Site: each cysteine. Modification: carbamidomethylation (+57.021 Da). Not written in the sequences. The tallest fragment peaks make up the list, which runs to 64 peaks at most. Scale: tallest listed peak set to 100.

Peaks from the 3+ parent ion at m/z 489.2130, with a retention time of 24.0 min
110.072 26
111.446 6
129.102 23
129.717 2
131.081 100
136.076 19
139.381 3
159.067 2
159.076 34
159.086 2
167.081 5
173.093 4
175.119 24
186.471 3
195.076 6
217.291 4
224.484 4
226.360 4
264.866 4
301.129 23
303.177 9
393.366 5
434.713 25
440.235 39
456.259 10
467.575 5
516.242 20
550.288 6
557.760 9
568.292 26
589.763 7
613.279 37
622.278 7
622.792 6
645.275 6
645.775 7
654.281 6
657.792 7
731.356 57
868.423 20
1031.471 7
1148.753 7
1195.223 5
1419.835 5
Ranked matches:
- SAEM[Oxidation]YHYQHQR | near certain, 99%
Elemental formula: C62H88N20O20S; Calculated monoisotopic mass: 1464.6204 Da; Error: -2.2 ppm; Intensity explained: 74%; Bonds covered: 9 of 10; Protein match: Neural proliferation differentiation and control protein 1 (NPDC1, Q9NQX5); Location: 245-255; Organism: Homo sapiens; Residues whose order the peaks leave open: S1-A2
Marked peaks:
175.119,y1
303.177,y2
440.235,y3
568.292,y4
731.356,y5
868.423,y6
434.713,y6^2+
1031.471,y7
516.242,y7^2+
589.763,y8^2+
654.281,y9^2+
159.076,b2
557.760,y8-CH4SO^2+
622.278,y9-CH4SO^2+
645.275,y9-H2O^2+
645.775,y9-NH3^2+
131.081,a2
301.129,internal YH
110.072,H immonium
136.076,Y immonium

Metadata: Sample species: Homo sapiens. The method of fragmentation was HCD.